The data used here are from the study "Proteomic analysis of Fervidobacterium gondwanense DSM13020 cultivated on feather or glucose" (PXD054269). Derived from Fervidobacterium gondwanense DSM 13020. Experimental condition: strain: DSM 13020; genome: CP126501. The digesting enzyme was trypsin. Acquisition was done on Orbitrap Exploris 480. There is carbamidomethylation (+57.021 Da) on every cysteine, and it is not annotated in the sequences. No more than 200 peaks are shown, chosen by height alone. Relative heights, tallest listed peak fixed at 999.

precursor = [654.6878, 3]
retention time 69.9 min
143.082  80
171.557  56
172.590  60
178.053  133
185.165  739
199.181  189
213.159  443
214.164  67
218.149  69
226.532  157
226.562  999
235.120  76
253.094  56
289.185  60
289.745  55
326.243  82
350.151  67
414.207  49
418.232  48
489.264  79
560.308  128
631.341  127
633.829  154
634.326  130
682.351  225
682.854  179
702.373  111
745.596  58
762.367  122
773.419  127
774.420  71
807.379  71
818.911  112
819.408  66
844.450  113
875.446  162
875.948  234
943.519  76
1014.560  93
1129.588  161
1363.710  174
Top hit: VLIICPHDAVAAAAAAEAAK (confident)
Modifications: only the fixed ones
Elemental formula: C86H144N24O26S
Calculated monoisotopic mass: 1961.0404 Da
Precursor error: +0.6 ppm
Share of listed intensity explained: 70%
Bonds covered: 17 of 19
From protein: Monosaccharide ABC transporter substrate-binding protein, CUT2 family (SAMN02745226_00333, A0A1M7RY77)
Residues: 81-100
Protein's organism: Fervidobacterium gondwanense
Neutral mass: 1961.042 Da
Fragment annotation: 143.082 (internal-AA), 185.165 (a2), 213.159 (b2), 214.164 (b2 iso1), 218.149 (y2), 235.120 (internal-PH), 253.094 (internal-HD), 289.185 (y3), 326.243 (b3), 418.232 (y4), 489.264 (y5), 560.308 (y6), 631.341 (y7), 633.829 (y14++), 634.326 (y14++ iso1), 682.351 (y15++), 682.854 (y15++ iso1), 702.373 (y8), 762.367 (y16++), 773.419 (y9), 774.420 (y9 iso1), 818.911 (y17++), 819.408 (y17++ iso1), 844.450 (y10), 875.446 (y18++), 875.948 (y18++ iso1), 943.519 (y11), 1014.560 (y12), 1129.588 (y13), 1363.710 (y15)